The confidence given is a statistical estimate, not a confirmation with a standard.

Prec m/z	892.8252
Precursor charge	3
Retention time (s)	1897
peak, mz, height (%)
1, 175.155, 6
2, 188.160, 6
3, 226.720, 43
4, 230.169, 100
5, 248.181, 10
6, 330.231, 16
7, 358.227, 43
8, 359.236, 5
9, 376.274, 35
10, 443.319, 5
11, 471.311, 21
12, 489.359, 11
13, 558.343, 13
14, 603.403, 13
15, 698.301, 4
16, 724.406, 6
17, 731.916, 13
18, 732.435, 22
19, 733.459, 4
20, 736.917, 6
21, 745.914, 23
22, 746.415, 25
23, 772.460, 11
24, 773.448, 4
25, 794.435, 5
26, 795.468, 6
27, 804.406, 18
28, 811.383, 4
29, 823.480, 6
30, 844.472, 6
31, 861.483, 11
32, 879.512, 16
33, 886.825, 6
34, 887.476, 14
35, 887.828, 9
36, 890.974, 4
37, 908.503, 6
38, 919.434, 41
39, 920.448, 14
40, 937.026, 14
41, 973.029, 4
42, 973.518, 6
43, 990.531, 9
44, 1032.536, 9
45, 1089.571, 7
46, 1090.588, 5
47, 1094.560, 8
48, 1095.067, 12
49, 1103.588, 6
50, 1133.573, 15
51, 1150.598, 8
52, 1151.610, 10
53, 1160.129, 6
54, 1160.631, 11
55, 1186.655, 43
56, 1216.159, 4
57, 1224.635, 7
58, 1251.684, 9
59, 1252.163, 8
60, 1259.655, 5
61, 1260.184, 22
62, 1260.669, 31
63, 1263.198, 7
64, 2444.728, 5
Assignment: [TMT6plex]-QLSMDDLTK[TMT6plex]PVEEENIK[TMT6plex] (0.99)
Molecular formula: C108[13C]12H201N24[15N]3O38S; Precursor error: -4.6 ppm; Share of listed intensity explained: 72%; Backbone bonds with an ion: 15 of 16; Order not fixed by the main ion series: M4-D5
Marked peaks: intact tag = 230.169 | a1 = 330.231 | b1 = 358.227 | y1-NH3 = 359.236 | y1 = 376.274 | a2 = 443.319 | b2 = 471.311 | y2 = 489.359 | b3 = 558.343 | y3 = 603.403 | internal PVEEEN = 698.301 | y4 = 732.435 | b9-H2O^2+ = 736.917 | b9^2+ = 745.914 | b9^2+ iso1 = 746.415 | y9^2+ = 772.460 | b10^2+ = 794.435 | b5 = 804.406 | y5-NH3 = 844.472 | y5 = 861.483 | y11^2+ = 879.512 | p-H2O^3+ = 886.825 | b12^2+ = 908.503 | b6 = 919.434 | b6 iso1 = 920.448 | y12^2+ = 937.026 | b13^2+ = 973.029 | y6-NH3 = 973.518 | y6 = 990.531 | b7 = 1032.536 | y7 = 1089.571 | y7 iso1 = 1090.588 | b15^2+ = 1094.560 | y15-NH3^2+ = 1095.067 | y15^2+ = 1103.588 | b8 = 1133.573 | y16-NH3^2+ = 1151.610 | y16^2+ = 1160.129 | y16^2+ iso1 = 1160.631 | y8 = 1186.655

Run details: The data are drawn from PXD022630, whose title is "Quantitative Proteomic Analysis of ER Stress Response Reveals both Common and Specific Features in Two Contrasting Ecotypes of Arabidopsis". This sample is of Arabidopsis thaliana origin. Sample conditions: material: whole seedlings. Digestion enzyme: trypsin. Acquired on Q Exactive with HCD.